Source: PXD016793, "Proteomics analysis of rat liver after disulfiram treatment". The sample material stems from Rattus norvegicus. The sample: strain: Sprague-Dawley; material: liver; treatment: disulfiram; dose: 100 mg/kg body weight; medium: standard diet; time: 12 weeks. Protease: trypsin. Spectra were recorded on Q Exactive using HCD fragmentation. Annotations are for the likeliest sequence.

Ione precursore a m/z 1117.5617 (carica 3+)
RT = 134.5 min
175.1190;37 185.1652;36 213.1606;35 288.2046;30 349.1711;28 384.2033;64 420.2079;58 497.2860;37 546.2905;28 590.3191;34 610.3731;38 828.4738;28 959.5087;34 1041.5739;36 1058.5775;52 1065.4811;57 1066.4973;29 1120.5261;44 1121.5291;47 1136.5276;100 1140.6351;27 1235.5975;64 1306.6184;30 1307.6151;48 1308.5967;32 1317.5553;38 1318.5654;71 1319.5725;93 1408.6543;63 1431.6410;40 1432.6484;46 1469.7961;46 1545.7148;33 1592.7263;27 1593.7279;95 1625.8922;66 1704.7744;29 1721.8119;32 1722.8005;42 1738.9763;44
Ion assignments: y3 = 349.1711, y4 = 420.2079, y6 = 590.3191, b8 = 828.4738, b9 = 959.5087, b10-NH3 = 1041.5739, b10 = 1058.5775, y10 = 1065.4811, y11 = 1136.5276, y12 = 1235.5975
Possible peptides:
1. NHPVPIVAMVNGLATAAGC(cam)QLVASC(cam)DIAVASDK as its M+1 isotope (confidence 0.65)
2. NHPVPIVAMVN(deam)GLATAAGC(cam)QLVASC(cam)DIAVASDK (confidence 0.15)
3. anything else (confidence 0.20)
Either deamidation, or the instrument picked a heavier isotope.
Species: Rattus norvegicus; Neutral mass: 3349.663 Da (M+1 peak)